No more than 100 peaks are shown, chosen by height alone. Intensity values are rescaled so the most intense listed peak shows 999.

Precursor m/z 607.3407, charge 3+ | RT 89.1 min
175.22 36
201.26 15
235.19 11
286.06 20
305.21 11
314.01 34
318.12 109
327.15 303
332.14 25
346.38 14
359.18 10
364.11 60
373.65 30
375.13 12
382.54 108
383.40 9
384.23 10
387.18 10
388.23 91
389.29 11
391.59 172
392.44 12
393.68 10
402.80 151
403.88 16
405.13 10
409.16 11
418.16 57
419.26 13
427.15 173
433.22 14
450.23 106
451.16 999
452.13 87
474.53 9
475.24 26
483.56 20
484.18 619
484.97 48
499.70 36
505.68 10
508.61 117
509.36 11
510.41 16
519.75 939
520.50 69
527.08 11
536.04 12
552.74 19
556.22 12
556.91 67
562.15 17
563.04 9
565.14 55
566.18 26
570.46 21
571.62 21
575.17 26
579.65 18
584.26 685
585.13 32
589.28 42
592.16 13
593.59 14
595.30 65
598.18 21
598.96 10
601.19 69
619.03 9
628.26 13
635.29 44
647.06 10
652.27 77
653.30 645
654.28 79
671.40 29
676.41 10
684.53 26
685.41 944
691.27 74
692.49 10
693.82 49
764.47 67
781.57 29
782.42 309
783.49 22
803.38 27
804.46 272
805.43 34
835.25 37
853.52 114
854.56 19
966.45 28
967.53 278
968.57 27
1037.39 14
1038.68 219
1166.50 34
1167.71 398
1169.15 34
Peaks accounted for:
| m/z | ion |
|---|---|
| 327.15 | y2++ |
| 391.59 | y3++ |
| 402.80 | b5++ |
| 427.15 | y4++ |
| 451.16 | y1+ |
| 452.13 | y1+ 13C |
| 484.18 | b6++ |
| 508.61 | y5++ |
| 519.75 | b7++ |
| 584.26 | b8++ |
| 653.30 | y2+ |
| 654.28 | y2+ 13C |
| 685.41 | b9++ |
| 691.27 | b4+ |
| 764.47 | y3-H2O+ |
| 782.42 | y3+ |
| 783.49 | y3+ 13C |
| 804.46 | b5+ |
| 805.43 | b5+ 13C |
| 853.52 | y4+ |
| 854.56 | y4+ 13C |
| 967.53 | b6+ |
| 968.57 | b6+ 13C |
| 1038.68 | b7+ |
| 1167.71 | b8+ |
Possible sequences:
- (tmtpro)-SGLELYAEW(ox)K(tmtpro) [90%]
Formula: C72[13C]14H132N14[15N]4O24
Calculated monoisotopic mass: 1819.0013 Da
Mass error: -0.6 ppm
Explained intensity: 78%
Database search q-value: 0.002
Protein match: DNA-directed RNA polymerase II subunit RPB1 (Polr2a, P08775)
Protein's organism: Mus musculus

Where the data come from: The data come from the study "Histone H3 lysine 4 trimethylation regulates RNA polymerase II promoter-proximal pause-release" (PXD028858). Sample: Mus musculus. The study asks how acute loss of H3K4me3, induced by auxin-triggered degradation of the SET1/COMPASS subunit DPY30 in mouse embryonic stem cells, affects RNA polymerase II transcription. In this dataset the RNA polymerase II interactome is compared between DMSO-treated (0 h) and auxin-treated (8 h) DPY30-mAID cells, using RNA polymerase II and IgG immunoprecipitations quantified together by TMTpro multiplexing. Conditions of this sample: strain: E14 embryonic stem cells, DPY30-mAID; material: cells; extract: immunoprecipitate; mixed conditions: vehicle (DMSO) 0 h and auxin 8 h; anti-RNA polymerase II and IgG control pull-downs. Protein cleavage by trypsin. Instrument = Orbitrap Fusion Lumos; fragmentation = CID. Fragment m/z values are accurate only to about 0.5.